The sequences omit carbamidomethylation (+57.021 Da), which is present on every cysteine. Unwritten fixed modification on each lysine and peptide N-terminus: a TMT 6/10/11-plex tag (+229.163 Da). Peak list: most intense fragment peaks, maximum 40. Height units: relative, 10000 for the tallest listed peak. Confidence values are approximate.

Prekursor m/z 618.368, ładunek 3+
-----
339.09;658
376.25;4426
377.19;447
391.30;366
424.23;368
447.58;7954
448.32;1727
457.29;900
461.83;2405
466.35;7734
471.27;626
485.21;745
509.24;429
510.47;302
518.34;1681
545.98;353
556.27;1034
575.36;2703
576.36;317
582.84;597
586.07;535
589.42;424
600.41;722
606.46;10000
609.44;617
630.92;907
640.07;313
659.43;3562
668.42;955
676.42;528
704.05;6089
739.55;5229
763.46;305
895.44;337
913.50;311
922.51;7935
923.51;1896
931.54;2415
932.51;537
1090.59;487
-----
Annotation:
  376.25 y_1
  377.19 y_1 iso1
  457.29 y_8-H2O(2+)
  461.83 b_7(2+)
  466.35 y_8(2+)
  471.27 b_3
  518.34 y_3
  545.98 b_9(2+)
  575.36 y_4
  576.36 y_4 iso1
  589.42 b_10(2+)
  630.92 b_11-H2O(2+)
  640.07 b_11(2+)
  659.43 b_12-H2O(2+) or y_5-NH3
  668.42 b_12(2+) or a_5
  676.42 y_5
  704.05 b_13(2+)
  739.55 b_14(2+)
  763.46 y_6
  913.50 y_8-H2O
  922.51 b_7
  923.51 b_7 iso1
  931.54 y_8
  932.51 y_8 iso1
  1090.59 b_9
Proposed peptides:
1) GALQN(-17.03)IIPASTGAAK [tentative, 45%]
2) GALQ(-17.03)NIIPASTGAAK [speculative, 25%]
3) none of these [speculative, 30%]

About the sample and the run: Source species: Homo sapiens. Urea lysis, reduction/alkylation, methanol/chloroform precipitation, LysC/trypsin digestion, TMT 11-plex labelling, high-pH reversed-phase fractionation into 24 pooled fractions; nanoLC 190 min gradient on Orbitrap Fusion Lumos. Recorded for this sample: run type: fraction series; strain: Jurkat; material: cells; health: T-cell acute lymphoblastic leukemia cell line; time: 4 hours; tmt channels: vehicle (DMSO) x3, ALV1 1 µM, ALV2 1 µM; fraction: 5. The sample was digested using trypsin. Note that the data were acquired on Orbitrap Fusion Lumos with CID fragmentation. The fragment scans are low resolution (about ±0.5 m/z).